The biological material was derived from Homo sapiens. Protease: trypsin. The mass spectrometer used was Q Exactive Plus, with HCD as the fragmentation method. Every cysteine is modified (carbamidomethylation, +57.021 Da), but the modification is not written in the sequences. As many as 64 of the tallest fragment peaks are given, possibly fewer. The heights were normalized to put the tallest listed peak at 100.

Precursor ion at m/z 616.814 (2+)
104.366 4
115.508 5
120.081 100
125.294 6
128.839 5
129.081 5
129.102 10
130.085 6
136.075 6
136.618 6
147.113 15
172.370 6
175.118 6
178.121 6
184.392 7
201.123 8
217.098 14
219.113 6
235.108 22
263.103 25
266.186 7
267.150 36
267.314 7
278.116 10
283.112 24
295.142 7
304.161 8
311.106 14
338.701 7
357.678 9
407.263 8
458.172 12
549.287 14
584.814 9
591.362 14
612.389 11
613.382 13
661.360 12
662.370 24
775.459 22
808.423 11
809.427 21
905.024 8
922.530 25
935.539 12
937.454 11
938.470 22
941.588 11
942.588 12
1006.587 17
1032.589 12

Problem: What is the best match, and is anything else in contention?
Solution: {"M(ox)YFIISDLSK": "firm, 99%"}

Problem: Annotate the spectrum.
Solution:
147.11  y1
549.29  y5
662.37  y6
775.46  y7
922.53  y8
311.11  b2
458.17  b3
129.10  y1-H2O
130.09  y1-NH3
283.11  a2
584.81  parent-CH4SO^2
120.08  immonium F
136.08  immonium Y

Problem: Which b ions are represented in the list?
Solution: b2 and b3.